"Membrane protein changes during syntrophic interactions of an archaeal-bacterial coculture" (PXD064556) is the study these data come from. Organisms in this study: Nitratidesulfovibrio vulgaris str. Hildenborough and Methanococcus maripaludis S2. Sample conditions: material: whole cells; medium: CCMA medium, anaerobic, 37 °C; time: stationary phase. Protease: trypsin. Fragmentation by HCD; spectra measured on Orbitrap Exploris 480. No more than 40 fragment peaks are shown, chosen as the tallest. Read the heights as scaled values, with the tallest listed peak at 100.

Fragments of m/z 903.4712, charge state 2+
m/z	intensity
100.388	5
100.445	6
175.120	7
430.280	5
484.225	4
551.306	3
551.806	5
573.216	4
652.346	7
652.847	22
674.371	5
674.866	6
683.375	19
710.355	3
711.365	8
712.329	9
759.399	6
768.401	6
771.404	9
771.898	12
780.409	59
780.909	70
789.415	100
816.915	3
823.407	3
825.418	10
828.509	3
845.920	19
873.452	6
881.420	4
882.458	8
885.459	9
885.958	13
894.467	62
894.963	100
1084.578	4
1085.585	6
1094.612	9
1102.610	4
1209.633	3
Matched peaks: y1 (175.120), y4 (430.280), y11-H2O 2+ (674.371), y11-NH3 2+ (674.866), y11 2+ (683.375), b6 (712.329), y13-H2O 2+ (780.409), y13-NH3 2+ (780.909), y13 2+ (789.415), y7 (828.509), precursor-H2O 2+ (894.467), precursor-NH3 2+ (894.963), y9 (1094.612), y10 (1209.633)
First choice: LDPDRDHERLEAAIR
Probability: 99%
PTMs: none; Chemical formula: C75H124N26O26; Bonds covered: 7 of 14; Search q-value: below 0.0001; Species: Nitratidesulfovibrio vulgaris; Residues whose order the peaks leave open: L1-D2, P3-D4, H7-E8, R9-E11, A12-I14